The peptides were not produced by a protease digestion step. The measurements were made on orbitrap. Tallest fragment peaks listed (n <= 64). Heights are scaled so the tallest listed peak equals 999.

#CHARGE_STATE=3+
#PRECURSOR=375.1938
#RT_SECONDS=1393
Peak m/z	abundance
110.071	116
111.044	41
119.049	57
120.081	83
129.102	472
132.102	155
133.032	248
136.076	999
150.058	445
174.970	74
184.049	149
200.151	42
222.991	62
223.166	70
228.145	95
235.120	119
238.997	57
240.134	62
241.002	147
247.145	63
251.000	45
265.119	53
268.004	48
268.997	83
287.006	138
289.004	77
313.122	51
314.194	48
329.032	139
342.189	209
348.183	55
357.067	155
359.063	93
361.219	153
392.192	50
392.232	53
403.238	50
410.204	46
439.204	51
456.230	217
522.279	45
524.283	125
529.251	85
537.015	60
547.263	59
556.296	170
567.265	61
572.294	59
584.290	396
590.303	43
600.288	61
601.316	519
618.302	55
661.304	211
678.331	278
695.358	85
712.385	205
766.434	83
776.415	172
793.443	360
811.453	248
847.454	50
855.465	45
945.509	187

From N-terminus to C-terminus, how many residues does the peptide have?
Length: 9 residues.

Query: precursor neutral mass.
Take the m/z, subtract 1.00728, multiply what remains by 3, and you get 1122.560 Da.

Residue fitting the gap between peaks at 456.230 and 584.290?
Difference 128.060, in line with glutamine (Q) (residue mass 128.059).

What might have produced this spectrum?
RANNQKVYM
Assignment confidence: almost certain

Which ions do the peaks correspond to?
[(136.076, "imm(Y)"), (150.058, "y1"), (200.151, "a2"), (228.145, "b2"), (313.122, "y2"), (314.194, "a3"), (342.189, "b3"), (348.183, "b6-NH3++"), (439.204, "b4-NH3"), (456.230, "b4"), (556.296, "a5"), (567.265, "b5-NH3"), (584.290, "b5"), (695.358, "b6-NH3"), (712.385, "b6"), (793.443, "b7-H2O"), (811.453, "b7")]

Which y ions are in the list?
y1 and y2.